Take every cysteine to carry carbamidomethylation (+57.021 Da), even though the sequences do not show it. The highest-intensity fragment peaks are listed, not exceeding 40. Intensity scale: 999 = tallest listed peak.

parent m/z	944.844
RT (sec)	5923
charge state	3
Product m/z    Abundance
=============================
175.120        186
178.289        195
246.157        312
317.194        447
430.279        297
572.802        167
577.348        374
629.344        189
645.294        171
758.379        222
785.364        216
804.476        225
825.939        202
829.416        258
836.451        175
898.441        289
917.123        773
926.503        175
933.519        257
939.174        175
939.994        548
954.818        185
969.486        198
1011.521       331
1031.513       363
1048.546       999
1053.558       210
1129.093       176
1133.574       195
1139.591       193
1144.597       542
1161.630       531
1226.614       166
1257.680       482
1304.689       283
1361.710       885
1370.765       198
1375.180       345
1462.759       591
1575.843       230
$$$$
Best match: LKDM(+15.99)ALEDVLIITGE(+14.02)LDENLFLAAR (confidence 0.90)
Modifications: oxidation on M4 and methylation on E15; Theoretical neutral mass: 2831.4990 Da; Protein: Large ribosomal subunit protein uL4 (rplD, P60725); Taxon: Escherichia coli; Order not fixed by the main ion series: L1-V9, N19-L20
Marked peaks: 1048.55 y9, 1361.71 y12, 1462.76 y13, 1144.60 b10, 1161.63 y10, 1257.68 b11, 317.19 y3, 577.35 y5, 1031.51 b9, 246.16 y2, 430.28 y4, 1304.69 y11, 933.52 y8, 1575.84 y14, 804.48 y7, 1370.77 b12, 629.34 b11(2+), 175.12 y1, 939.17 prec-NH3(3+), 836.45 b15(2+), 572.80 b10(2+)

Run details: Sampled organism(s): Escherichia coli. The sample: fraction: peptide SEC fraction 5. Digestion was done with trypsin. Tandem mass spectra were obtained on Orbitrap Fusion Lumos by means of HCD fragmentation.